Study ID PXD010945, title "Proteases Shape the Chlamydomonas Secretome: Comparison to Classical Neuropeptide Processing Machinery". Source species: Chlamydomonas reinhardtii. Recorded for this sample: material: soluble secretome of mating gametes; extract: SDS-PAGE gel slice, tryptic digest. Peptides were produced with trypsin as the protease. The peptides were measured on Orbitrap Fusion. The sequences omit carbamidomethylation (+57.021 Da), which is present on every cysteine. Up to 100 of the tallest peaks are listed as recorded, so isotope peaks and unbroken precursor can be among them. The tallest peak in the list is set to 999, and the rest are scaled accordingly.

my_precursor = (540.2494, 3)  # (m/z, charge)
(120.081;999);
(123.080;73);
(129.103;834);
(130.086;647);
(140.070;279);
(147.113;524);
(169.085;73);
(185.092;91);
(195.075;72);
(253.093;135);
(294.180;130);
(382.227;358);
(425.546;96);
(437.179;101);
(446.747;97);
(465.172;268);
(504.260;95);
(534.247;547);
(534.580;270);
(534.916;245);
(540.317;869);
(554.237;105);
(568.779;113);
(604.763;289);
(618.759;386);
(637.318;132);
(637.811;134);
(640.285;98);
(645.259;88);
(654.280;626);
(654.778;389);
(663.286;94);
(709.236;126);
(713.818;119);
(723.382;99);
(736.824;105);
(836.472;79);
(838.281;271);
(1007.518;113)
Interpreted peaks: immonium F = 120.08 | y1-H2O = 129.10 | y1-NH3 = 130.09 | b11-H2O(2+) = 654.28 | precursor-H2O(3+) = 534.25 | y1 = 147.11 | b11-H2O(2+) iso1 = 654.78 | b10-H2O(2+) = 618.76 | y6(2+) = 382.23 | b7-H2O = 838.28 | precursor-H2O(3+) iso1 = 534.58 | b4-H2O = 465.17 | precursor-H2O(3+) iso2 = 534.92 | int(DH) = 253.09 | y10(2+) = 637.32 | y2 = 294.18 | b6-H2O = 709.24 | y8 = 1007.52 | y9(2+) = 568.78 | b9-H2O(2+) = 554.24 | b12(2+) = 736.82 | y7(2+) = 446.75 | y8(2+) = 504.26 | b11(2+) = 663.29
Sequence: ETDHEDELREAFK
Confidence: almost certain, 99%
Other candidates: none in contention
Molecular formula: C68H103N19O27 | Intensity explained: 75% | Protein's organism: Chlamydomonas reinhardtii